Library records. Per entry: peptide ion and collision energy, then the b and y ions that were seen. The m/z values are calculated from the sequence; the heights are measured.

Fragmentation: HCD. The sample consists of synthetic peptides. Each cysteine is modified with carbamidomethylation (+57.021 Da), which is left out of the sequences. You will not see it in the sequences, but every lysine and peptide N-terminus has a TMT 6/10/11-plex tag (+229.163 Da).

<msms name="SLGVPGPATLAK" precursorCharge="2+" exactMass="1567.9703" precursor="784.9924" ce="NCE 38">
<mass_to_charge>487.308 586.376 983.609 376.276 317.202 447.313 430.286 560.397 661.445 829.534 492.308 886.556 740.450 1139.699 415.271 732.482 683.429 908.540 1009.588 1082.677 1122.672 1252.783</mass_to_charge>
<relInt>100 59 49 28 27 26 18 12 10 9 7 7 4 3 2 2 1 1 1 1 1 1</relInt>
<label>"b3" "b4" "y8" "y1" "b1" "y2" "b2" "y3" "y4" "y6" "y8^2" "y7" "b6" "y10" "y6^2" "y5" "b5" "b8" "b9" "y9" "b10" "y11"</label>
</msms>

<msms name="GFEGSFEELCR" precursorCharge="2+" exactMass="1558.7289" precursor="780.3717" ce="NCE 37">
<mass_to_charge>1112.510 175.119 983.467 707.356 997.441 854.425 448.234 577.276 287.192 563.303 434.260 620.324 1126.483 335.150 1225.594 1273.552 853.387 706.319 940.419</mass_to_charge>
<relInt>100 93 83 80 71 59 58 55 50 50 32 28 24 21 21 17 15 12 9</relInt>
<label>"b8" "y1" "b7" "b5" "y8" "b6" "y3" "y4" "b1" "b3" "b2" "b4" "y9" "y2" "b9" "y10" "y6" "y5" "y7"</label>
</msms>

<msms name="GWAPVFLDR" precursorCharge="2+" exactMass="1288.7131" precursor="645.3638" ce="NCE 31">
<mass_to_charge>175.119 1115.609 544.308 740.429 887.498 746.420 473.271 1003.536 287.192 817.457 1000.582 290.146</mass_to_charge>
<relInt>100 61 52 48 36 25 22 13 12 12 6 4</relInt>
<label>"y1" "b8" "b3" "b5" "b6" "y6" "b2" "y8" "b1" "y7" "b7" "y2"</label>
</msms>

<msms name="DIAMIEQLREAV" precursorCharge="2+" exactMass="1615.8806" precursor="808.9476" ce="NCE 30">
<mass_to_charge>345.197 715.410 1159.614 650.368 750.408 1272.698 714.890 902.485 660.359 773.443 458.281 529.318 1088.577 844.452 957.536 1030.544 474.267 587.351 1143.628</mass_to_charge>
<relInt>100 72 72 70 70 69 65 62 59 58 56 53 35 31 28 22 18 11 11</relInt>
<label>"b1" "y6" "y10" "b9^2" "b11^2" "y11" "b10^2" "b6" "b4" "b5" "b2" "b3" "y9" "y7" "y8" "b7" "y4" "y5" "b8"</label>
</msms>

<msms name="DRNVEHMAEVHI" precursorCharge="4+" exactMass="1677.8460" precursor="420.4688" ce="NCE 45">
<mass_to_charge>490.759 422.230 269.161 308.174 345.197 251.153 556.279 843.452 591.798 357.708 132.102 327.509 368.229 615.341 714.410 568.309 656.319 980.511 501.298</mass_to_charge>
<relInt>100 91 42 39 31 27 19 18 12 11 9 5 5 4 4 3 3 3 2</relInt>
<label>"b6^2" "b5^2" "y2" "b3^2" "b1" "b2^2" "b7^2" "b5" "b8^2" "b4^2" "y1" "b6^3" "y3" "b3" "b4" "y5" "b9^2" "b6" "b2"</label>
</msms>

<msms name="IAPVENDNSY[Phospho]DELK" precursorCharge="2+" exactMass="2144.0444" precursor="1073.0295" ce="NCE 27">
<mass_to_charge>414.291 343.254 376.276 618.402 968.525 1177.534 901.906 1731.768 489.360 610.413 739.455 866.387 1802.805 1527.657 1406.604 733.429 853.498 1769.783 1082.568 1292.561 1535.646 1656.699 511.344 976.459 1169.600</mass_to_charge>
<relInt>100 59 35 35 29 23 20 20 18 16 16 14 11 10 9 5 5 5 4 4 4 4 2 2 2</relInt>
<label>"b2" "b1" "y1" "y3" "b7" "y7" "y13^2" "y12" "y2" "b4" "b5" "y12^2" "y13" "b11" "y9" "y4" "b6" "b13" "b8" "y8" "y10" "b12" "b3" "y5" "b9"</label>
</msms>

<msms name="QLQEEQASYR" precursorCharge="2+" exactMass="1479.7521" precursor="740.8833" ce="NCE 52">
<mass_to_charge>358.229 175.119 471.313 599.371 728.414 338.182 425.214 496.251 624.310 857.457 753.353 882.395 985.515</mass_to_charge>
<relInt>100 55 40 25 16 11 7 6 6 6 4 1 1</relInt>
<label>"b1" "y1" "b2" "b3" "b4" "y2" "y3" "y4" "y5" "b5" "y6" "y7" "b6"</label>
</msms>

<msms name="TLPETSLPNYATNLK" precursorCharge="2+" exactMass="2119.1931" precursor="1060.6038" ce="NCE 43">
<mass_to_charge>331.218 444.302 376.276 858.477 489.360 670.397 603.403 704.450 1149.646 771.445 775.488 971.561 938.551 541.355 1052.594</mass_to_charge>
<relInt>100 57 31 17 15 14 13 12 11 9 8 7 4 2 2</relInt>
<label>"b1" "b2" "y1" "b6" "y2" "b4" "y3" "y4" "y8" "b5" "y5" "b7" "y6" "b3" "y7"</label>
</msms>

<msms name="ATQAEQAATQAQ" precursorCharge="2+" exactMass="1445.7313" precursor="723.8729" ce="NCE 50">
<mass_to_charge>530.314 601.351 730.393 402.255 147.076 301.207 858.452 218.114 929.489 1000.526</mass_to_charge>
<relInt>100 89 68 36 33 33 26 13 6 2</relInt>
<label>"b3" "b4" "b5" "b2" "y1" "b1" "b6" "y2" "b7" "b8"</label>
</msms>

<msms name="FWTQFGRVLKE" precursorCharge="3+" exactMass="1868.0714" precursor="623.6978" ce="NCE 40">
<mass_to_charge>505.318 618.402 377.239 717.471 746.927 792.424 563.318 664.366 576.811 653.888 682.887 603.364 939.493 539.335 996.514 437.290 465.800 930.593 1077.662 1306.768 148.060 626.345</mass_to_charge>
<relInt>100 93 89 69 69 69 62 51 42 29 13 11 11 9 9 7 7 7 7 7 4 4</relInt>
<label>"y2" "y3" "b1" "y4" "y10^2" "b4" "b2" "b3" "b7^2" "y9^2" "b9^2" "y8^2" "b5" "y7^2" "b6" "y5^2" "y6^2" "y6" "y7" "y9" "y1" "b8^2"</label>
</msms>

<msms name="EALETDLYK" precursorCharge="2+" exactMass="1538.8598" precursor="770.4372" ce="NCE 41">
<mass_to_charge>359.213 430.250 888.451 376.276 543.334 652.423 672.377 539.339 868.498 1001.535 767.450 773.424 997.540 1181.661 384.229 1110.624 1164.599</mass_to_charge>
<relInt>100 91 81 57 44 39 38 35 11 11 10 10 7 4 3 3 3</relInt>
<label>"b1" "b2" "b6" "y1" "b3" "y3" "b4" "y2" "y5" "b7" "y4" "b5" "y6" "y8" "y4^2" "y7" "b8"</label>
</msms>

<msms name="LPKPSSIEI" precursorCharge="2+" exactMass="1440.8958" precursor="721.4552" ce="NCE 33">
<mass_to_charge>343.254 655.908 1099.656 591.387 534.845 645.345 491.328 550.332 797.565 440.307 1002.603 261.145</mass_to_charge>
<relInt>100 96 69 48 29 12 11 7 7 2 2 1</relInt>
<label>"b1" "b8^2" "y8" "b7^2" "b6^2" "y6" "b5^2" "y8^2" "b3" "b2" "y7" "y2"</label>
</msms>